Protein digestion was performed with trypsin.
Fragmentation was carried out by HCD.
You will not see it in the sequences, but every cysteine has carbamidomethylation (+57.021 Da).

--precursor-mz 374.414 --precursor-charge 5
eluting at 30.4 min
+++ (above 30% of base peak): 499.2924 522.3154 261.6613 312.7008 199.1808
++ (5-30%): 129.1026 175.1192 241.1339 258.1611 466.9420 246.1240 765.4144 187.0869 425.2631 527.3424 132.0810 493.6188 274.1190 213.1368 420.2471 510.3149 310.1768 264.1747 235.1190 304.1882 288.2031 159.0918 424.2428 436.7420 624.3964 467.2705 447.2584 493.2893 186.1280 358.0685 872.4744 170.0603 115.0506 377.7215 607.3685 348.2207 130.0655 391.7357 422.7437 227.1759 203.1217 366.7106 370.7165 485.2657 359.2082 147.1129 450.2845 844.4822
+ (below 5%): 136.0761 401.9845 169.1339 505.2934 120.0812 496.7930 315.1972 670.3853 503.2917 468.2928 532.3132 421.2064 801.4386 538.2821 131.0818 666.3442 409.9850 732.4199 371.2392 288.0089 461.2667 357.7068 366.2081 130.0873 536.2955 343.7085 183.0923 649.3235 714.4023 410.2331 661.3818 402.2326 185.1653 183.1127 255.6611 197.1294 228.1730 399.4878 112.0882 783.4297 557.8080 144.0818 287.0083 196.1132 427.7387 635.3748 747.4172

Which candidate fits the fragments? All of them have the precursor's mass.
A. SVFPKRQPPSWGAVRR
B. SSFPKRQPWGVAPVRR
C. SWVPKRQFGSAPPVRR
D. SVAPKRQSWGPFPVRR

C, that is, SWVPKRQFGSAPPVRR.

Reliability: 0.99
Fragment assignments:
y1	175.1192
y4	527.3424
y4++	264.1747
y5	624.3964
y5++	312.7008
y6++	348.2207
y7++	391.7357
y8++	420.2471
y10++	557.8080
y11+++	424.2428
y12+++	466.9420
y13+++	499.2924
y14+++	532.3132
b2	274.1190
b6++	377.7215
y4-NH3	510.3149
y4-NH3++	255.6611
y5-NH3	607.3685
y5-NH3++	304.1882
y9-NH3++	485.2657
a2	246.1240
int PPVR	450.2845
int PKRQFG	714.4023
immonium R-NH3	112.0882
immonium F	120.0812
immonium W	159.0918